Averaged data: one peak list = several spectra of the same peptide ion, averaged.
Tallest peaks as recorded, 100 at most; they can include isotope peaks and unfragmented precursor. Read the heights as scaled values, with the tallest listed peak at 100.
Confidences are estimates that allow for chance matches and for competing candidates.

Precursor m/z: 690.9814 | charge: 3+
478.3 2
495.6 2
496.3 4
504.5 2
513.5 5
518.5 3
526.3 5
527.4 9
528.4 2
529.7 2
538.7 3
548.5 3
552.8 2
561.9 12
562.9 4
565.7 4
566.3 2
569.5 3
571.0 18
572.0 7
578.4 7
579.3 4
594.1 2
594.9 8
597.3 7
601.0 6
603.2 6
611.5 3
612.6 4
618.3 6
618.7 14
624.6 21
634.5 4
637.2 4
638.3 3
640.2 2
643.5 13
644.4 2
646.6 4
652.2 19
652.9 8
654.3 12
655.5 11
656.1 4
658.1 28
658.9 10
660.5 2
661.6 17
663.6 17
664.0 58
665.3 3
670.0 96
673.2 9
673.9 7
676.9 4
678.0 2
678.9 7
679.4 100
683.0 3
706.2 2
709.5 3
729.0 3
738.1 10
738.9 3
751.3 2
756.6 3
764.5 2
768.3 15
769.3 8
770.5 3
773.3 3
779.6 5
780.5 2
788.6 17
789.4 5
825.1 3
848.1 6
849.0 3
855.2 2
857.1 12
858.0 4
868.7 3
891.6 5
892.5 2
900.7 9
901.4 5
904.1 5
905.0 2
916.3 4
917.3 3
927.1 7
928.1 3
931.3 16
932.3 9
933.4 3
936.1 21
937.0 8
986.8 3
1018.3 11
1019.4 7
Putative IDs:
1) VTASHTTAM[+15.9949]HSYNGAYTSR	99%
Molecular formula: C86H131N27O31S
Monoisotopic mass: 2069.9225 Da
Bonds covered: 10 of 18
Protein match: Cytosine deaminase (codA, P25524)
Peak identities: y(6) (654.3), y(7) (768.3), y(8) (931.3), y(9) (1018.3), y(14)^2+ (788.6), y(15)^2+ (857.1), y(16)^2+ (900.7), y(17)^2+ (936.1), y(18)^3+ (658.1), b(9) (916.3), b(10)^2+ (527.4), b(11)^2+ (571.0), b(11)-18^2+ (561.9), y(13)^2+ or b(14)^2+ (738.1), b(9) isotope (917.3), y(8) isotope (932.3), y(9) isotope (1019.4)

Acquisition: Species: Escherichia coli. The technique used to fragment the peptides was CID. The fragment scans are low resolution (about ±0.5 m/z).